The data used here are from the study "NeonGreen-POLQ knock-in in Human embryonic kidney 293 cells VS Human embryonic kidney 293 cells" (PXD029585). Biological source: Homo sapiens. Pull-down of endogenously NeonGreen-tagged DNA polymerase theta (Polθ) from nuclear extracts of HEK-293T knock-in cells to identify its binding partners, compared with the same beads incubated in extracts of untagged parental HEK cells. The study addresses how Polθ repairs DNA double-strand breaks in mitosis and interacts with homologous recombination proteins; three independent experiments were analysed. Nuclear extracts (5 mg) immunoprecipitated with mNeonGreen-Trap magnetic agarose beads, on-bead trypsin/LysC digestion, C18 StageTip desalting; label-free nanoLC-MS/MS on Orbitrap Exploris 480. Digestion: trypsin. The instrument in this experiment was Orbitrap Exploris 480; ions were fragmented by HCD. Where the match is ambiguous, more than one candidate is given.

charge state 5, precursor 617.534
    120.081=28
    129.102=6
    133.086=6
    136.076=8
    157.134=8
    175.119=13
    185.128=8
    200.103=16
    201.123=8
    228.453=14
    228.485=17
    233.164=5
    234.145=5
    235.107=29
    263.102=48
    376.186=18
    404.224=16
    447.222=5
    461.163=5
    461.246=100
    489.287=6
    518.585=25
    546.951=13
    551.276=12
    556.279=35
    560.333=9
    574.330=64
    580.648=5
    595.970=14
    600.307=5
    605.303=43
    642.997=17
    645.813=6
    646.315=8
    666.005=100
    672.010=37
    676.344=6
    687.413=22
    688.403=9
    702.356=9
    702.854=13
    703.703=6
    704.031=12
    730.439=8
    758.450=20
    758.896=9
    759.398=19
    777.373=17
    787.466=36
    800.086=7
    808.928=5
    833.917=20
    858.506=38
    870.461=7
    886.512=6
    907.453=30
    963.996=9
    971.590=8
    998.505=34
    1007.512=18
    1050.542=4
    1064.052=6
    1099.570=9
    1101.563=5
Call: SPVFRRDGADIHSDLFISIAQALLGGTAR [confident]
Modifications: none | Monoisotopic mass: 3082.6312 Da | Share of listed intensity explained: 56% | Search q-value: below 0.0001 | Source protein: DnaJ homolog subfamily A member 3, mitochondrial (DNAJA3, Q96EY1) | Protein positions: 336-364 | Taxon: Homo sapiens | Measured neutral mass: 3082.634 Da | Order taken from the database: S1-D10, I11-H12, S13-D14, G26-A28
Interpreted peaks:
175.119  y1
404.224  y4
461.246  y5
574.330  y6
687.413  y7
758.450  y8
886.512  y9
551.276  b10^2+
676.344  b12^2+
777.373  b14^2+
518.585  b14^3+
833.917  b15^2+
556.279  b15^3+
907.453  b16^2+
605.303  b16^3+
963.996  b17^2+
642.997  b17^3+
1007.512  b18^2+
672.010  b18^3+
1064.052  b19^2+
1099.570  b20^2+
998.505  b18-H2O^2+
157.134  int(IA-CO)
185.128  int(IA)
200.103  int(AQ)
201.123  int(IS)
376.186  int(DLF)
120.081  imm. F